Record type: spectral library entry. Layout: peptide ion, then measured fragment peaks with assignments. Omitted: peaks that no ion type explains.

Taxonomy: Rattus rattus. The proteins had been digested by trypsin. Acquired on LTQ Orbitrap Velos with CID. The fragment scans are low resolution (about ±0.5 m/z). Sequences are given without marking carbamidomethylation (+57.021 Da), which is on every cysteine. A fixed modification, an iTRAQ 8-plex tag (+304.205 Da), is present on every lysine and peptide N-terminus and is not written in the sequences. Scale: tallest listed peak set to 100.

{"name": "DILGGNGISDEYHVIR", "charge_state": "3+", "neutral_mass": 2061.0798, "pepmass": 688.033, "mz": [262.84, 288.30, 387.39, 420.34, 421.34, 466.47, 509.95, 524.36, 525.36, 533.33, 534.32, 566.45, 618.53, 646.45, 647.45, 652.08, 703.52, 704.57, 760.54, 761.60, 798.44, 816.50, 817.57, 822.24, 838.70, 874.60, 875.61, 888.36, 931.58, 1000.57, 1018.55, 1019.57, 1044.67, 1045.66, 1188.60], "intensity": [4.65, 10.17, 15.82, 35.16, 4.14, 51.12, 19.71, 30.96, 8.58, 34.62, 5.29, 10.40, 4.21, 41.85, 11.36, 5.70, 12.83, 4.28, 13.26, 5.21, 6.19, 18.36, 9.34, 7.86, 17.75, 12.50, 5.02, 11.51, 79.15, 5.63, 100.00, 48.46, 13.84, 7.72, 6.15], "ann": ["y4²⁺", "y2", "y3", "b1", "b1 isotope", "y7²⁺ or b7²⁺", "y8²⁺", "y4", "y4 isotope", "b2", "b2 isotope", "y9²⁺ or b9²⁺", "a3", "b3", "b3 isotope", "y11²⁺", "b4", "b4 isotope", "b5", "b5 isotope", "y6-H2O", "y6", "y6 isotope", "y15²⁺", "b13²⁺", "b6", "b6 isotope", "b14²⁺", "y7 or b7", "y8-H2O", "y8", "y8 isotope", "b8", "b8 isotope", "y10"]}
ID confidence: 0.99

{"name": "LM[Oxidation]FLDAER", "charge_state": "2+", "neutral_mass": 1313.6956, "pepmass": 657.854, "mz": [375.30, 376.29, 418.39, 750.50, 751.49, 825.60, 897.49, 898.46, 940.59, 941.58], "intensity": [100.00, 18.16, 55.01, 28.44, 11.11, 10.25, 27.41, 10.14, 58.15, 19.10], "ann": ["y3", "y3 isotope", "b1", "y6", "y6 isotope", "b4", "y7", "y7 isotope", "b5", "b5 isotope"]}
ID confidence: 0.99